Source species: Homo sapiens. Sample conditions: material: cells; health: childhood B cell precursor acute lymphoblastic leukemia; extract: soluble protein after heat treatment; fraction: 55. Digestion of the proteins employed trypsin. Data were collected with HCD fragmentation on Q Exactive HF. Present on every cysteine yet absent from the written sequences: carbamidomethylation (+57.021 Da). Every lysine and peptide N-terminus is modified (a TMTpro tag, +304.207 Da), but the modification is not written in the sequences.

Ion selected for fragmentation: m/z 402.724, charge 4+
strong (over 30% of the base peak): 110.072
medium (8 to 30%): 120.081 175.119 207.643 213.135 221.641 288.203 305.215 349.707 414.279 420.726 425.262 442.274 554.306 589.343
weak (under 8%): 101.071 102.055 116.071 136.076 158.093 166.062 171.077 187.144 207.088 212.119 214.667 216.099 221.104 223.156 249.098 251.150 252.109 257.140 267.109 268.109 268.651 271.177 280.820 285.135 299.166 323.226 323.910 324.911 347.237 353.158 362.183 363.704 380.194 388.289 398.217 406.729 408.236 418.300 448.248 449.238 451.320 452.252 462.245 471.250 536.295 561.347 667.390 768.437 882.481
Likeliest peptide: HFHNTLEHLR
Estimated confidence: very strong
Other contenders: none close
Theoretical neutral mass: 1606.8653 Da | Intensity explained: 81% | Cleavages seen: 9 of 9 | Taxon: Homo sapiens | Observed mass: 1606.867 Da | Order taken from the database: none
Fragment matches: H immonium = 110.072, b1 = 442.274, y3 = 425.262, F immonium = 120.081, y1 = 175.119, y2 = 288.203, y4 = 554.306, tag ion = 305.215, b2 = 589.343, b4++ = 420.726, a1 = 414.279, y3++ = 213.135, b1++ = 221.641, E immonium = 102.055, y5 = 667.390, internal FH = 285.135, b5-H2O++ = 462.245, internal HN = 252.109, internal EH-H2O = 249.098, b3++ = 363.704, y7 = 882.481, b5++ = 471.250, internal HL = 251.150, y4-H2O = 536.295, a2 = 561.347, y3-NH3 = 408.236, y6 = 768.437, internal FH-CO = 257.140, internal HL-CO = 223.156, internal EH = 267.109, y2-NH3 = 271.177, internal NT = 216.099, y1-NH3 = 158.093, internal HNT = 353.158, internal LEH = 380.194, internal LEH-H2O = 362.183, y4-H2O++ = 268.651, b4+++ = 280.820